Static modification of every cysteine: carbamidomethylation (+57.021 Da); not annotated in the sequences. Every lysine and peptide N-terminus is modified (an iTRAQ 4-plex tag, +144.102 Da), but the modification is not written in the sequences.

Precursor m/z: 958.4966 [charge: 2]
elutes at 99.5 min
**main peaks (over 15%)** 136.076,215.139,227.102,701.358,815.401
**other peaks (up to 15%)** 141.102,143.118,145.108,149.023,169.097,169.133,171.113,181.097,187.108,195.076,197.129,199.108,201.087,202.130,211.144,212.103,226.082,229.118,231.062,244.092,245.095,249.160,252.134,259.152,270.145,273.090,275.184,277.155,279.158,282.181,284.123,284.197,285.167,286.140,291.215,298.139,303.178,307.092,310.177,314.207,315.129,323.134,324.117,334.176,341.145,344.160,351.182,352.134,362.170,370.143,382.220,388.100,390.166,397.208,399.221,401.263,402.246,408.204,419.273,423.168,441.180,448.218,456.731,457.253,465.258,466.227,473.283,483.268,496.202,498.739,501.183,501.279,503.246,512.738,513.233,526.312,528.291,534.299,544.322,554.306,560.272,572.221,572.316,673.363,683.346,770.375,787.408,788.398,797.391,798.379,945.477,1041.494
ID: GTPTAENPEYLGLDVPV
Assignment confidence: 99%
Modifications: only the fixed ones
Theoretical neutral mass: 1914.9697 Da
Error: +4.7 ppm
Bond coverage: 9 of 16
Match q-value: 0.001
Measured neutral mass: 1914.979 Da
Order taken from the database: P3-T4, P8-E9, Y10-D14, P16-V17
Assignments:
136.076,imm Y
143.118,internal LG-CO
145.108,intact tag
171.113,internal LG
181.097,internal TP-H2O
197.129,y2-H2O
199.108,internal TP
201.087,internal AE
202.130,b1
212.103,internal NP
215.139,y2
226.082,internal EN-H2O
227.102,internal PE
229.118,internal LD
244.092,internal EN
249.160,internal YL-CO
252.134,internal PTA-H2O
270.145,internal PTA
275.184,a2
277.155,internal YL
284.197,internal LGL
285.167,b2-H2O
286.140,internal GLD
303.178,b2
314.207,y3
315.129,internal AEN
323.134,internal ENP-H2O
334.176,internal YLG
341.145,internal ENP
382.220,b3-H2O
390.166,internal PEY
399.221,internal LGLD
473.283,a4
483.268,b4-H2O
501.279,b4
503.246,internal PEYL
513.233,internal PTAEN
544.322,a5
554.306,b5-H2O
560.272,internal PEYLG
572.316,b5
673.363,a6
683.346,b6-H2O
701.358,b6
787.408,a7
797.391,b7-H2O
798.379,b7-NH3
815.401,b7
1041.494,b9

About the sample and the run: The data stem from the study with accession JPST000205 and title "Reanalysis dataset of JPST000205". The sample comes from Homo sapiens. Recorded for this sample: strain: HCT116; material: cells; health: colorectal cancer; itraq mix: metastatic clone (116, 117) vs non-metastatic parent clone (114, 115). Digestion protease: trypsin. Instrument used: LTQ Orbitrap Velos.